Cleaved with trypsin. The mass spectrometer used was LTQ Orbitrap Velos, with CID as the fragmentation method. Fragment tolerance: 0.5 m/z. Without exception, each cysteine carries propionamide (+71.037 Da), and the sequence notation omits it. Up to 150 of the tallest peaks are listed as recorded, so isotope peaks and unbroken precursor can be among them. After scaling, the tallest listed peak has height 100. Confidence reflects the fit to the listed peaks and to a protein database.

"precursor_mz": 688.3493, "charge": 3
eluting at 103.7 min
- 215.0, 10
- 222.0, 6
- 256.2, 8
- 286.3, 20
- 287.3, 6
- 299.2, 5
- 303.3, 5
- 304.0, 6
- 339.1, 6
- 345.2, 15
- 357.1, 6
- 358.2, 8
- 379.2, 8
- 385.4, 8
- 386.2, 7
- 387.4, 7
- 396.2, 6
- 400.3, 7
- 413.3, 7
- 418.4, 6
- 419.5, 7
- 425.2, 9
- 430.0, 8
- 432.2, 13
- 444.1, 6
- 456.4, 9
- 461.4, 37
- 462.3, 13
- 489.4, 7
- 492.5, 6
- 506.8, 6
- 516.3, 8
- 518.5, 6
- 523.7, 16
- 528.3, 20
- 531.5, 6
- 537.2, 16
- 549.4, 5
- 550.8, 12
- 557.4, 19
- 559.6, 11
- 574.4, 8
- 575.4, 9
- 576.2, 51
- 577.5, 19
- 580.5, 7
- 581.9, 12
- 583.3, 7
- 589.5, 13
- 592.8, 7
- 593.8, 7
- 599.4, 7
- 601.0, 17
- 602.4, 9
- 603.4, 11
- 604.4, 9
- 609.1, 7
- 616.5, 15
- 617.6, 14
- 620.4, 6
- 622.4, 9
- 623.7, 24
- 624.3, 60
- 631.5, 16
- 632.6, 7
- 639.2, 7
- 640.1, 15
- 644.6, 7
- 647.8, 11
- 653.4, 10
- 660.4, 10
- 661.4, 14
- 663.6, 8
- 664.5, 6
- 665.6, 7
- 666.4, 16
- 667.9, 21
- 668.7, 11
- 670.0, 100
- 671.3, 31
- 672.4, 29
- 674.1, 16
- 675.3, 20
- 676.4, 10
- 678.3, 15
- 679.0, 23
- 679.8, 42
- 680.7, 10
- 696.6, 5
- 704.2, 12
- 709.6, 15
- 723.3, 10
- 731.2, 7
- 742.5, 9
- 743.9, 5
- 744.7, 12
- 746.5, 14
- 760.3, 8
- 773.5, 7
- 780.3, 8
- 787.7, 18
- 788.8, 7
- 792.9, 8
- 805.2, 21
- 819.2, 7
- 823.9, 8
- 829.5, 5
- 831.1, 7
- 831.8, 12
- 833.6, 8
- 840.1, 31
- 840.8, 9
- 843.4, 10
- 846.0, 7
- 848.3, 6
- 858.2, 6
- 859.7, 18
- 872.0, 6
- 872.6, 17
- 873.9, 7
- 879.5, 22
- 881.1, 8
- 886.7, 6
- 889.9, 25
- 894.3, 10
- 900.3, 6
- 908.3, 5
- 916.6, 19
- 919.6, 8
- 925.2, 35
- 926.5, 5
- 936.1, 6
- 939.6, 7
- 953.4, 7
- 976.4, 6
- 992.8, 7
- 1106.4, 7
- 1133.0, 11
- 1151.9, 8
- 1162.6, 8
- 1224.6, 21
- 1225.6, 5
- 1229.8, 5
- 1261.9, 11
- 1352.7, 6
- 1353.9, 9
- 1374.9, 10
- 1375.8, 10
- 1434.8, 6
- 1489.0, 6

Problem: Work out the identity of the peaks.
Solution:
b3	286.3
y2	303.3
b4	385.4
b5	456.4
y4	461.4
y4 iso1	462.3
y5	576.2
b6	603.4
b12-H2O 2+	622.4
b12 2+	631.5
b13-H2O 2+	679.0
b14 2+	744.7
b8	833.6
y15 2+	840.1
y8	859.7
y16 2+	889.9
y17 2+	925.2
b12	1261.9
b13	1374.9
b13 iso1	1375.8

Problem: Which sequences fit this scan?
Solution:
* DVAVAFTEEELGLLDSAQR [firm, 99%]

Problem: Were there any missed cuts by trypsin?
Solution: The peptide contains none.

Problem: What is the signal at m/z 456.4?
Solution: The peak at m/z 456.4 is the ion b5, which here means the first 5 residues (DVAVA), charge 1+.

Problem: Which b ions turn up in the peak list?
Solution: b3, b4, b5, b6, b8, b12, b13 and b14.

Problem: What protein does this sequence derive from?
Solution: Zinc finger protein 235 (ZNF235, Q14590), residues 12 to 30.